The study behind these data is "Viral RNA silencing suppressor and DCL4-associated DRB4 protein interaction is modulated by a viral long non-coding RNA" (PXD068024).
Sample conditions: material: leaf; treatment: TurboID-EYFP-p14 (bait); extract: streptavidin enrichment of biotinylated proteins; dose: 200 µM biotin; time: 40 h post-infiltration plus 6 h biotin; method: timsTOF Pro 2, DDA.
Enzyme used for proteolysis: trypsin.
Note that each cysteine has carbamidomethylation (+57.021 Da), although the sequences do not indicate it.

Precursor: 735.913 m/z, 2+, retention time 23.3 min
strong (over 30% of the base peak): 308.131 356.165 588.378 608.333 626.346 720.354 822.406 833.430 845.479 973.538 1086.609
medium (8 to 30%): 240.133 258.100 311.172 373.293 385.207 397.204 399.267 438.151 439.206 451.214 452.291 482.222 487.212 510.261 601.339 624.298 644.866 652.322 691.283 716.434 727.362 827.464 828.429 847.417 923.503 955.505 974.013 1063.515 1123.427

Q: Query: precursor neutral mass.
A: 1469.811 Da, from (m/z − 1.00728) × 2.

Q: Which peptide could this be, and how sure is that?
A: LAAEIQEQQSLLK (confidence 99%)

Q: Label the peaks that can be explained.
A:
385.207	b4
588.378	y5
608.333	y10 2+
626.346	b6
716.434	y6
827.464	y7-H2O
845.479	y7
955.505	y8-H2O
973.538	y8
1086.609	y9

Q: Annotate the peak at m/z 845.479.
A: What appears at m/z 845.479 is y7, namely the last 7 residues (EQQSLLK), charge 1+.

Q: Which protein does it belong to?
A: Uncharacterized protein LOC104219299 (LOC104219299, A0A1U7VJM0, Nicotiana sylvestris), residues 106 to 118; it is shared, with other genes numbering 1.

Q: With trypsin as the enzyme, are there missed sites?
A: The peptide contains none.